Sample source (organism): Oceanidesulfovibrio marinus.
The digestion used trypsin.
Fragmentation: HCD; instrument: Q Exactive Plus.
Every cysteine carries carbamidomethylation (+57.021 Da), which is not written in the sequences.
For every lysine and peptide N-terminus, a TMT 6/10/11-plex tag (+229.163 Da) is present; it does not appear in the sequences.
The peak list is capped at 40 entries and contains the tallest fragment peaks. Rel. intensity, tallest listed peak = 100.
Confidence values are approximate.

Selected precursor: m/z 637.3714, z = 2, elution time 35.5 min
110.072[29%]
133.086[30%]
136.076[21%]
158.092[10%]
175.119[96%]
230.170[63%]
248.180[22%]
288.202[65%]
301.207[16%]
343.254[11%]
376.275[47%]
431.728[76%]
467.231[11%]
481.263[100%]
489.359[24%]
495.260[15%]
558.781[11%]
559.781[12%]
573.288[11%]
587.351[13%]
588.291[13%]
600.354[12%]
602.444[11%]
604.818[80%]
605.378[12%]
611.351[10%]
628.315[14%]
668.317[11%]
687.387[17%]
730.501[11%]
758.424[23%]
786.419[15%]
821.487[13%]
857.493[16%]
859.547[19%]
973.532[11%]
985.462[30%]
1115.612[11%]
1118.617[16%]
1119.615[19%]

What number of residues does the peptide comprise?
The peptide has 10 residues.

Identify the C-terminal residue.
Residue: arginine (R).

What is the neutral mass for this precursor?
1272.728 Da, i.e. (m/z − 1.00728) × 2.

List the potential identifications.
ASAVEAVLER (confidence 99%)

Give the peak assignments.
175.12 -> y(1) | 587.35 -> y(5) | 973.53 -> y(9) | 301.21 -> b(1) | 687.39 -> b(5) | 758.42 -> b(6) | 857.49 -> b(7) | 158.09 -> y(1)-17 | 230.17 -> intact tag

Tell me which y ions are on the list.
y1, y5 and y9.

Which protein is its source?
Uncharacterized protein (DQK91_18180, A0A6P1ZG95), residues 5 to 14.

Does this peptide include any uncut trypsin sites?
The peptide contains none.

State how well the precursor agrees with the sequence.
Calculated m/z: 637.3693; error: +3.3 ppm.